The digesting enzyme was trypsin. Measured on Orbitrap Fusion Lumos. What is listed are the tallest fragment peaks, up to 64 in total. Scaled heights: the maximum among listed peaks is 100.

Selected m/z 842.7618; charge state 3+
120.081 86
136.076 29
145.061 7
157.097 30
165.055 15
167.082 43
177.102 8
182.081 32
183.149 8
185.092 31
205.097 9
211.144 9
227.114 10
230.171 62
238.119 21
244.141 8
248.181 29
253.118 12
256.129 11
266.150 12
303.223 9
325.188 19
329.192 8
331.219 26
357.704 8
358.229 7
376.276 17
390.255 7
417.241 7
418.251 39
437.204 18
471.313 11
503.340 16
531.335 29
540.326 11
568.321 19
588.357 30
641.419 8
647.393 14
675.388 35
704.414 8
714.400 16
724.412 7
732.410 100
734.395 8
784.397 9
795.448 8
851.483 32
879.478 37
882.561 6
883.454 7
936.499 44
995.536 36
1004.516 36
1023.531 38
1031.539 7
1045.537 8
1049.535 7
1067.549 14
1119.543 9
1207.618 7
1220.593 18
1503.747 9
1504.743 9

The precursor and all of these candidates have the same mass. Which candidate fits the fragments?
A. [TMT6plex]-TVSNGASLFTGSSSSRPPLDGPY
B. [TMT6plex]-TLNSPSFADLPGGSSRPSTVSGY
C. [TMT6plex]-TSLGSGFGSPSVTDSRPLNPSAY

Option C: [TMT6plex]-TSLGSGFGSPSVTDSRPLNPSAY. Number of matched b and y ions: 2 for A, 2 for B and 19 for C.

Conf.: 99%
Fragment annotation:
182.08  y1+
253.12  y2+
437.20  y4+
1004.52  y9+
1119.54  y10+
1220.59  y11+
1503.75  y14+
331.22  b1+
418.25  b2+
531.34  b3+
588.36  b4+
675.39  b5+
732.41  b6+
879.48  b7+
936.50  b8+
1023.53  b9+
1207.62  b11+
883.45  b16++
1045.54  b19++
714.40  b6-H2O+
1504.74  b14-H2O+
303.22  a1+
390.26  a2+
503.34  a3+
647.39  a5+
704.41  a6+
851.48  a7+
995.54  a9+
145.06  int(GS)
157.10  int(SP-CO)
167.08  int(SP-H2O)
177.10  int(GF-CO)
183.15  int(PL-CO)
185.09  int(SP)
205.10  int(GF)
211.14  int(PL)
238.12  int(PSA-H2O)
244.14  int(SR)
256.13  int(PSA)
325.19  int(PLN)
120.08  F immonium
136.08  Y immonium
230.17  whole tag